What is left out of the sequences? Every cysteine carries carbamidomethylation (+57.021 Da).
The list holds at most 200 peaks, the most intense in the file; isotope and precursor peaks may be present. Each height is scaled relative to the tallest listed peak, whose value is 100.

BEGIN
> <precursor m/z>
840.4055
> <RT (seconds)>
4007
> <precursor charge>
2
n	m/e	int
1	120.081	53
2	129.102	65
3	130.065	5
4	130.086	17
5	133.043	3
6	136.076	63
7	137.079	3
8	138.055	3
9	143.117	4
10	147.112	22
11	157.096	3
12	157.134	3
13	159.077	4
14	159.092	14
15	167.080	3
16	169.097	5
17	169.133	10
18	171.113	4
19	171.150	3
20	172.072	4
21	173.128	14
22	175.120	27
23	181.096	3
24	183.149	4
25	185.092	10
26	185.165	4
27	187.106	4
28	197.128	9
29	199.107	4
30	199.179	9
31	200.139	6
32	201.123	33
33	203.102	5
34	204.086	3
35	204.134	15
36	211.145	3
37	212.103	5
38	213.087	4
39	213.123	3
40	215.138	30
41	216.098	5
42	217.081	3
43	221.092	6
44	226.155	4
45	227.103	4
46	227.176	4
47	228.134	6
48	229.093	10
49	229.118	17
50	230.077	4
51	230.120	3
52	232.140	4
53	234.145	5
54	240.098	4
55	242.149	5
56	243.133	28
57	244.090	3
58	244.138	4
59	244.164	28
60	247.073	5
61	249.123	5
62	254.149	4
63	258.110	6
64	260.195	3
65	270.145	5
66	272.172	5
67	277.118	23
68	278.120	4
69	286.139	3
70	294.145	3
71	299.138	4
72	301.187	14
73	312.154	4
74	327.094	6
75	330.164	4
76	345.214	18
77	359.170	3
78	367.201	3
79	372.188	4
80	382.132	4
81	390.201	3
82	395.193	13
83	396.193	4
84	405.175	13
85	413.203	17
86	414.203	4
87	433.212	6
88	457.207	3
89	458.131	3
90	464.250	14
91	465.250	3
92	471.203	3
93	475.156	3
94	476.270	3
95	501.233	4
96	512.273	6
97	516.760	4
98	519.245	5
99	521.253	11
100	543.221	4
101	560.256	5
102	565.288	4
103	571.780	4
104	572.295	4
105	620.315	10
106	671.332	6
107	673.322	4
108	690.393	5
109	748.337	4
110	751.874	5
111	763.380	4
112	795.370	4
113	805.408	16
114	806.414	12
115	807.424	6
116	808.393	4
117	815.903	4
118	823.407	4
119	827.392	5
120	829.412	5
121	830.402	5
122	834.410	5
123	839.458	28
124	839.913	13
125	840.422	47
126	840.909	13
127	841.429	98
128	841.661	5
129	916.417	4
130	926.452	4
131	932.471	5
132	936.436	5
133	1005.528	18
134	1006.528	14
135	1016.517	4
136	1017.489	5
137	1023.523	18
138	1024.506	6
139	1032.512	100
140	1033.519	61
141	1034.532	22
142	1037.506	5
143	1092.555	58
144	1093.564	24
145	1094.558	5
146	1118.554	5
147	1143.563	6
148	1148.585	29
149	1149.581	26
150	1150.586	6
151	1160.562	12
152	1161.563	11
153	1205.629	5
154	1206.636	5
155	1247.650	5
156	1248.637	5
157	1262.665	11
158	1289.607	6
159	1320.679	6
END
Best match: MDNGGISSIDMTITPK - confident
Elemental formula: C69H118N18O26S2 | Calculated mass: 1678.7906 Da | Error: +3.5 ppm | Explained intensity: 19% | Cleavages seen: 10 of 15 | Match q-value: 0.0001 | Precursor neutral mass: 1678.796 Da | Residues whose order the peaks leave open: M1-D2, N3-G4, S8-I9, M11-I13
Fragment assignments:
147.112  y1 +K
244.164  y2 +P
345.214  y3 +T
690.393  y6 +MTI
805.408  y7 +D
1005.528  y9 +SI
1092.555  y10 +S
1205.629  y11 +I
1262.665  y12 +G
247.073  b2 +MD
475.156  b5 +NGG
129.102  y1-H2O
130.086  y1-NH3
226.155  y2-H2O
458.131  b5-NH3
1006.528  y9 M+1
1093.564  y10 M+1
1094.558  y10 M+2
1206.636  y11 M+1
Further peaks fit a co-eluting peptide: EIFEQPESVVNTMR/2 at m/z 839.91, with y1 175.120, b2 243.133, b3 390.201, b4 519.245, y5 620.315, y7 806.414, y9 1032.512, y10 1160.562, y11 1289.607

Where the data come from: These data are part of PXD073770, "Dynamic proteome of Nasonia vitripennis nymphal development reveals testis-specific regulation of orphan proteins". In terms of species, the sample is from Nasonia vitripennis. Digested with trypsin. MS used: Q Exactive HF.